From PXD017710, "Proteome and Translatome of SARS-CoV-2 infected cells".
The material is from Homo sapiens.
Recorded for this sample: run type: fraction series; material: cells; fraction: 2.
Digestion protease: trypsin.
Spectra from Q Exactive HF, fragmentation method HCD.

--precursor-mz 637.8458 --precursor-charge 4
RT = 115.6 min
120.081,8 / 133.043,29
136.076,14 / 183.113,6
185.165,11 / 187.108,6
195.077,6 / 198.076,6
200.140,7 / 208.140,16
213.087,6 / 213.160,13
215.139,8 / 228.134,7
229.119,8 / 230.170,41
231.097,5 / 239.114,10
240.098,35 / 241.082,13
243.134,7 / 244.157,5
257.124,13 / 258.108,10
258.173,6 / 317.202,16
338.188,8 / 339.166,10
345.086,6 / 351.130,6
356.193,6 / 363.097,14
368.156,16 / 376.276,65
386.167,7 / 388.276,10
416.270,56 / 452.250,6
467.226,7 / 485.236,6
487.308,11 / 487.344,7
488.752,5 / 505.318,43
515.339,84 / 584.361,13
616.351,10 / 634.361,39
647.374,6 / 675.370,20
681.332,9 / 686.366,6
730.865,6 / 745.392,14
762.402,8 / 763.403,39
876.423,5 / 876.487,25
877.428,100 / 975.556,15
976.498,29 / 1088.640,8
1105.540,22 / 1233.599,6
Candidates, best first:
1) (+229.16)-SVVC(+57.02)SDVEQQVIVIEEEK(+229.16) (confident)
Formula: C104[13C]8H188N24[15N]2O38S
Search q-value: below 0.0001
Species: Homo sapiens
Measured neutral mass: 2547.354 Da
Stretches of unproven order: Q10-V11
Labelled peaks:
133.043,C(cam) immonium
185.165,VI-CO internal
200.140,QV-CO internal
213.160,VI internal
215.139,IE-CO internal
228.134,QV internal
229.119,VE internal
230.170,whole tag
240.098,EQ-H2O internal
243.134,IE internal
244.157,y2-H2O++
257.124,QQ internal
258.108,EQ internal
317.202,b1+
345.086,C(+57.02)SD-H2O internal
356.193,QQV internal
363.097,C(+57.02)SD internal
368.156,EQQ-H2O internal
376.276,y1+
386.167,EQQ internal
388.276,a2+
416.270,b2+
485.236,VEQQ internal
487.308,y2-H2O+
487.344,a3+
505.318,y2+
515.339,b3+
616.351,y3-H2O+
634.361,y3+
647.374,a4+
675.370,b4+
745.392,y4-H2O+
762.402,b5+
763.403,y4+
876.487,y5+
877.428,b6+
975.556,y6+
976.498,b7+
1088.640,y7+
1105.540,b8+
1233.599,b9+